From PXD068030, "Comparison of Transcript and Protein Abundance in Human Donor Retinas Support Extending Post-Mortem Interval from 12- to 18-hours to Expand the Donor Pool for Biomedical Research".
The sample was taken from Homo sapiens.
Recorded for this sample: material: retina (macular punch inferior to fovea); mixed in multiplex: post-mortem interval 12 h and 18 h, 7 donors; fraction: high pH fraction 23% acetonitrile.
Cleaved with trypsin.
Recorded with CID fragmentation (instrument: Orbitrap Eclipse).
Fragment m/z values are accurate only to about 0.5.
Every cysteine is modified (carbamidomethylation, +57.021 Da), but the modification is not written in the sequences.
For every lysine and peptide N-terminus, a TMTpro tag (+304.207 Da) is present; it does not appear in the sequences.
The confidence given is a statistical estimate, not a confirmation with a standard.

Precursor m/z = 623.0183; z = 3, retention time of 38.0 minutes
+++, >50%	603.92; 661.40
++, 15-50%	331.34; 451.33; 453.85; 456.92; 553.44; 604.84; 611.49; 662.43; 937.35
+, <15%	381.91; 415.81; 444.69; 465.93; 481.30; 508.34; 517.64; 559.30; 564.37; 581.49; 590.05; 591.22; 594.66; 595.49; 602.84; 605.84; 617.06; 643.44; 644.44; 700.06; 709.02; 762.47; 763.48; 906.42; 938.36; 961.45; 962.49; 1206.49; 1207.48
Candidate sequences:
1) GEASSSNPATPIK: 0.90
Molecular formula: C68[13C]14H137N17[15N]4O27
Calculated monoisotopic mass: 1866.0344 Da
Error: -0.7 ppm
Matched intensity: 68%
Bonds covered: 6 of 12
Protein: Golgin subfamily A member 3 (GOLGA3, Q08378)
Protein positions: 1387-1399
Taxon: Homo sapiens
Observed mass: 1866.033 Da
Labelled peaks: 331.34 y3 2+, 381.91 y4 2+, 451.33 y1, 456.92 y6-H2O 2+, 465.93 y6 2+, 517.64 b8 2+, 553.44 b9 2+, 564.37 y2, 603.92 b10 2+, 617.06 precursor-H2O 3+, 661.40 y3, 662.43 y3 M+1, 700.06 b12-H2O 2+, 709.02 b12 2+, 762.47 y4, 763.48 y4 M+1, 937.35 b7, 938.36 b7 M+1, 1206.49 b10, 1207.48 b10 M+1